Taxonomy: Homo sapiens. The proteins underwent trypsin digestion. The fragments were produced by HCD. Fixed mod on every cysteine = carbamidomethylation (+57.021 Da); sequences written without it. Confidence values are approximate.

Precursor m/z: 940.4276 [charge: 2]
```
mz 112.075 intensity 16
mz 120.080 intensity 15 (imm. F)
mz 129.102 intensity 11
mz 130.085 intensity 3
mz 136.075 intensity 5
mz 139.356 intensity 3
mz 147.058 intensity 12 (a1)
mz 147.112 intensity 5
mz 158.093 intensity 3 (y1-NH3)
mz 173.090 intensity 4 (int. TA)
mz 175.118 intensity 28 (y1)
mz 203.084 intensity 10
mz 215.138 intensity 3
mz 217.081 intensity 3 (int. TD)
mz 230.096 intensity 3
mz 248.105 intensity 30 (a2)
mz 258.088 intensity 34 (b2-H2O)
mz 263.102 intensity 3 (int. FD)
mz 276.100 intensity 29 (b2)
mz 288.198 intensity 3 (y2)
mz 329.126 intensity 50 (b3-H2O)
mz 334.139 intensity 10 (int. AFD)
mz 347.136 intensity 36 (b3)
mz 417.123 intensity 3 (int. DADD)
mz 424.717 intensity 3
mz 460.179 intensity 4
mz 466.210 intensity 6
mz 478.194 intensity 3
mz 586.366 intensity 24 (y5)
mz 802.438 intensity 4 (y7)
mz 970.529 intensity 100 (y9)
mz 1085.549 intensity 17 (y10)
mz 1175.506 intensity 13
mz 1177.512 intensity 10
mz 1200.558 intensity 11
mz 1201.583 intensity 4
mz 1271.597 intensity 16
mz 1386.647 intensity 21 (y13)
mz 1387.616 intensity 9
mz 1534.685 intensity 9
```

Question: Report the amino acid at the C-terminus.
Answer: R (arginine).

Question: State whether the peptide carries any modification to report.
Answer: Modified: yes (carbamylation on the N-terminus).

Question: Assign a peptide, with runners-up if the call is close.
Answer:
- (+43.01)-MTAFDADDPATDNALLR 99%

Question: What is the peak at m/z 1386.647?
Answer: Ion y13 is the peak at m/z 1386.647: the last 13 residues (DADDPATDNALLR), charge 1+.